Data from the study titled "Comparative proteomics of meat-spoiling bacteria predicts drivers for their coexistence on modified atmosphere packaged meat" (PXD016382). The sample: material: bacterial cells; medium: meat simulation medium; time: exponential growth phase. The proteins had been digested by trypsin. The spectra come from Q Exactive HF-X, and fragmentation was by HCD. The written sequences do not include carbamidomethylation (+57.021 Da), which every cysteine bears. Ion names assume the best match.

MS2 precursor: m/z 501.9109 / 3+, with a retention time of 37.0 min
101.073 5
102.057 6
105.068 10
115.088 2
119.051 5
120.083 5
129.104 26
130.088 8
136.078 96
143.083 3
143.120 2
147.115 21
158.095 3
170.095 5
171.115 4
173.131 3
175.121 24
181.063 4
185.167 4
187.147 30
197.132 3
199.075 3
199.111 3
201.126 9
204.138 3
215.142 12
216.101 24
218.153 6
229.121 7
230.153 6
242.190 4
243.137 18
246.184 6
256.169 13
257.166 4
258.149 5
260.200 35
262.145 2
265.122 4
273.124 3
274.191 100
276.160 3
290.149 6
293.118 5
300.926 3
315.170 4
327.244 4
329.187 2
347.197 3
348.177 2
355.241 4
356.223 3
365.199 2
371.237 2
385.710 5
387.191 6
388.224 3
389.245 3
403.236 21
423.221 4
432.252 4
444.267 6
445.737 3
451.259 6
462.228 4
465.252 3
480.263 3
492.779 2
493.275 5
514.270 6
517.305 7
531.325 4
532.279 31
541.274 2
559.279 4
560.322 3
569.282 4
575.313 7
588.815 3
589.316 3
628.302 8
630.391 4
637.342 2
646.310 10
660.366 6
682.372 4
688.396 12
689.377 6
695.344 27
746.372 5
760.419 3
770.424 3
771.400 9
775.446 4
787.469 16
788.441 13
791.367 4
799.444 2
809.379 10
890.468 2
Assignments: y1 (175.121), y2 (290.149), y3 (403.236), y4 (532.279), y5 (695.344), y5^2 (348.177), b2 (230.153), b5 (559.279), b6 (646.310), b7 (809.379), y1-NH3 (158.095), y2-NH3 (273.124), y4-H2O (514.270), b6-H2O (628.302), b7-H2O (791.367), immonium E (102.057), immonium Y (136.078)
Match: KTVDDSYYELDR, 0.99
Modified residues: none; Theoretical neutral mass: 1502.6889 Da; Precursor mass error: +14.6 ppm; Protein: LCP family protein (RAK27_08945, A0AAW9K5X0); Location: 52-63; Observed mass: 1502.711 Da; Residues whose order the peaks leave open: K1-T2, V3-D5